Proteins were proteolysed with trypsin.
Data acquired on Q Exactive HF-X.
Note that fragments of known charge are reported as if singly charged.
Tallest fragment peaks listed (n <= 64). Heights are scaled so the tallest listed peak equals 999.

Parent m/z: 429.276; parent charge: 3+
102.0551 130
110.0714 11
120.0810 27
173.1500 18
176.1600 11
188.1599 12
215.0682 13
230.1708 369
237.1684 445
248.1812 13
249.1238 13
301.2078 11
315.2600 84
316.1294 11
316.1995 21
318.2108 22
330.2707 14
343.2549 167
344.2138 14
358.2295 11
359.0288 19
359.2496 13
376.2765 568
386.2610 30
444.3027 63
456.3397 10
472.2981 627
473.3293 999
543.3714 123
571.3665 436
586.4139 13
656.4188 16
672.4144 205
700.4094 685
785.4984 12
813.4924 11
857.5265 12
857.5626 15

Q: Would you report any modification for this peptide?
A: Yes. Modification entry: a TMT 6/10/11-plex tag on the N-terminus and a TMT 6/10/11-plex tag on K7.

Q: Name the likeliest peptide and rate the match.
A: (+229.16)-IEVEIPK(+229.16)
Probability correct: 99%
Also possible: none

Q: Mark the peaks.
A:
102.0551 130 Imm-E
110.0714 11 ?
120.0810 27 ?
173.1500 18 ?
176.1600 11 ?
188.1599 12 ?
215.0682 13 ?
230.1708 369 tag ion
237.1684 445 y(2)^2
248.1812 13 ?
249.1238 13 ?
301.2078 11 ?
315.2600 84 a(1)
316.1294 11 ?
316.1995 21 ?
318.2108 22 ?
330.2707 14 ?
343.2549 167 b(1)
344.2138 14 ?
358.2295 11 y(4)^2
359.0288 19 ?
359.2496 13 y(1)-NH3
376.2765 568 y(1)
386.2610 30 ?
444.3027 63 a(2)
456.3397 10 ?
472.2981 627 b(2)
473.3293 999 y(2)
543.3714 123 a(3)
571.3665 436 b(3)
586.4139 13 y(3)
656.4188 16 ?
672.4144 205 a(4)
700.4094 685 b(4)
785.4984 12 a(5)
813.4924 11 b(5)
857.5265 12 ?
857.5626 15 ?

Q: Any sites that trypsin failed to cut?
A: Missed sites: 0.

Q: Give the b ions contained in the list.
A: b1, b2, b3, b4 and b5.

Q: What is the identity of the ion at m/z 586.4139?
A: The signal at m/z 586.4139 corresponds to y(3), namely the last 3 residues (IPK), charge 1+.